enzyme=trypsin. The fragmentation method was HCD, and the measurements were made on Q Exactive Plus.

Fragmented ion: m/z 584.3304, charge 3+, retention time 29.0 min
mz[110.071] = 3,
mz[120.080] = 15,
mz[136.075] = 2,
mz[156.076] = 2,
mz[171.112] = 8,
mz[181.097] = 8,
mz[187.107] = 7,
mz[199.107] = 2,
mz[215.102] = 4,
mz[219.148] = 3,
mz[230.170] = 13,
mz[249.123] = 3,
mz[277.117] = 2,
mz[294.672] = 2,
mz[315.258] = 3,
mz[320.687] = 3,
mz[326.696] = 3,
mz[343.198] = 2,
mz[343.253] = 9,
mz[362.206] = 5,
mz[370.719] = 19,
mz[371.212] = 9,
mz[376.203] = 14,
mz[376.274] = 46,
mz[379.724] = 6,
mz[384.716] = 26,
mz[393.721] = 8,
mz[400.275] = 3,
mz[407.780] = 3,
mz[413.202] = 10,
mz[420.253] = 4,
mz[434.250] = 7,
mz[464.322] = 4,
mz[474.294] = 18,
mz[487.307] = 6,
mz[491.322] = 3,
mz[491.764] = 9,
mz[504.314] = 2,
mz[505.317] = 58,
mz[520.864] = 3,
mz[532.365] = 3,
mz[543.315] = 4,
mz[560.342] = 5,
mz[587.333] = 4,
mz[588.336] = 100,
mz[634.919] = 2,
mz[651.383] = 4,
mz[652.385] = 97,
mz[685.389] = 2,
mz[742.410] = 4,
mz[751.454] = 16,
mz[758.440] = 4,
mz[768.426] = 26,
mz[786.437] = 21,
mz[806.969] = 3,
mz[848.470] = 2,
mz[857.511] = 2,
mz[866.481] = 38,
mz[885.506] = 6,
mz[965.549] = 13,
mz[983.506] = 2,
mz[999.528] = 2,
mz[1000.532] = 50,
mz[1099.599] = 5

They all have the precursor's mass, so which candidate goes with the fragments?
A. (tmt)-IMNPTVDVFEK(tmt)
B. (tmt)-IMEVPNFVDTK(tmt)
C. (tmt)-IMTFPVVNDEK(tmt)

A fits best. The b and y ions that match come to 15 for A, 3 for B and 4 for C.

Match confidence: high, 99%
Ions assigned: imm F (120.080), int(PT-CO) (171.112), int(PT-H2O) (181.097), int(VD-CO) (187.107), int(PT) (199.107), int(VD) (215.102), tag ion (230.170), int(FE-CO) (249.123), int(FE) (277.117), a1 (315.258), y3++ (326.696), b1 (343.253), y1 (376.274), int(PTVD) (413.202), b2 (474.294), y2-H2O (487.307), y2 (505.317), a3 (560.342), b3 (588.336), y3 (652.385), b4 (685.389), y4 (751.454), a5 (758.440), b5-H2O (768.426), b5 (786.437), y5-H2O (848.470), a6 (857.511), y5 (866.481), b6 (885.506), y6 (965.549), b7-NH3 (983.506), b7 (1000.532), b8 (1099.599)